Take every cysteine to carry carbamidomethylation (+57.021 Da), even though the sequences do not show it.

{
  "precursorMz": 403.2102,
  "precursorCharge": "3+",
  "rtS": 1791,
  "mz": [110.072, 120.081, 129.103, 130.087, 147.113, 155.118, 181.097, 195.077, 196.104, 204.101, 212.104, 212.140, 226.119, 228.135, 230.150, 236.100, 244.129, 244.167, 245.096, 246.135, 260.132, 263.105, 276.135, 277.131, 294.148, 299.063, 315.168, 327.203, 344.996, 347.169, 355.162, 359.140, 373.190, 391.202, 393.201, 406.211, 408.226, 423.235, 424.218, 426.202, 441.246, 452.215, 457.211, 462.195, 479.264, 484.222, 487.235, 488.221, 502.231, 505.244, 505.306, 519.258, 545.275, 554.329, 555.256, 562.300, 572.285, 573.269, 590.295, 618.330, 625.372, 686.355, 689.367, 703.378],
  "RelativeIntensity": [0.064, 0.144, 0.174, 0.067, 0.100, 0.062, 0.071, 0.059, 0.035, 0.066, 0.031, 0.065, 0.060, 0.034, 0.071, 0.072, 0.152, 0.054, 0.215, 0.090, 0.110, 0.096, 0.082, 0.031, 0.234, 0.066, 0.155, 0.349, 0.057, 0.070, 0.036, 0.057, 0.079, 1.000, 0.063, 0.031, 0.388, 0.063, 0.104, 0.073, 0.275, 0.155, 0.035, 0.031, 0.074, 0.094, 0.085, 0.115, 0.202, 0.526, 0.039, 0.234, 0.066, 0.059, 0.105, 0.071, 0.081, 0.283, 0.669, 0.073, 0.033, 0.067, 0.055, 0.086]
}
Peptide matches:
* KDFQALNPM[Oxidation]K 99%
Modifications: oxidation on M9
Chemical formula: C53H86N14O16S
Calculated mass: 1206.6067 Da
Precursor error: +1.7 ppm
Intensity explained: 73%
Bonds covered: 7 of 9
Protein: Maleylacetoacetate isomerase (GSTZ1, O43708)
Residues: 48-57
Protein's organism: Homo sapiens
Peak identities:
y(1)	147.113
y(2)	294.148
y(4)	505.244
y(5)	618.330
y(6)	689.367
b(2)	244.129
b(3)	391.202
b(3)²⁺	196.104
b(4)	519.258
b(4)²⁺	260.132
b(5)	590.295
b(6)	703.378
y(1)-H2O	129.103
y(1)-NH3	130.087
y(2)-CH4SO	230.150
y(3)-CH4SO	327.203
y(4)-CH4SO	441.246
y(4)-H2O	487.235
y(4)-NH3	488.221
y(5)-CH4SO	554.329
y(6)-CH4SO	625.372
b(2)-H2O	226.119
b(3)-H2O	373.190
b(4)-NH3	502.231
b(5)-H2O	572.285
b(5)-NH3	573.269
b(6)-NH3	686.355
a(5)	562.300
NP internal	212.104
LN internal	228.135
PM[Oxidation] internal	245.096
DF internal	263.105
FQ internal	276.135
FQA internal	347.169
NPM[Oxidation] internal	359.140
F immonium	120.081

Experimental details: Sample organism: Homo sapiens. Precursors were fragmented using HCD.